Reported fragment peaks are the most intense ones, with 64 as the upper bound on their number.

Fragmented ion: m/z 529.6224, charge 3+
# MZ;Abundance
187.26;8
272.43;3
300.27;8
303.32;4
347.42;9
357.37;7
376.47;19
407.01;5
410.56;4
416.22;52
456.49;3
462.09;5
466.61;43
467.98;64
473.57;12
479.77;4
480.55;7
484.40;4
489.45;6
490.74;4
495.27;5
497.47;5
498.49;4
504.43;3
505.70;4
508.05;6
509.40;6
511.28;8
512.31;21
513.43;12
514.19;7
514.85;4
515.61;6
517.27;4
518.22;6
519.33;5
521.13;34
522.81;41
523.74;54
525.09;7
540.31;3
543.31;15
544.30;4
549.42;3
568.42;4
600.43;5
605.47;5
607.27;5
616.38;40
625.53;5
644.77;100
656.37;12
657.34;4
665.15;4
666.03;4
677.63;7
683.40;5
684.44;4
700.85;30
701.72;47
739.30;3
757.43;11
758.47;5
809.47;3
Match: GELGWLTHPYGK(tmt), 0.99
Modifications: a TMT 6/10/11-plex tag on K12
Molecular formula: C72[13C]4H112N17[15N]O19
Theoretical neutral mass: 1585.8456 Da
Matched intensity: 52%
Bonds covered: 8 of 11
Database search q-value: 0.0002
From protein: Ephrin type-A receptor 2 (Epha2, Q03145)
Residues: 38-49
Protein's organism: Mus musculus
Fragment assignments:
y1 376.47
y4(2+) 347.42
y6(2+) 466.61
y7(2+) 522.81
y9(2+) 644.77
y10(2+) 700.85
y10(3+) 467.98
b2 187.26
b3 300.27
b4 357.37
b5 543.31
b6 656.37
b7 757.43
precursor-18(3+) 523.74
b5 isotope 544.30
b6 isotope 657.34
b7 isotope 758.47

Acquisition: The sample under study is from Mus musculus. Recorded for this sample: strain: C2C12; material: myoblast cells; treatment: APEX-galectin-1 proximity labeling; extract: streptavidin enrichment of biotinylated proteins. Enzymatic digestion was performed using trypsin. Instrument and fragmentation method: Orbitrap Fusion, CID. Fragment masses are of low resolution, good to about 0.5 m/z.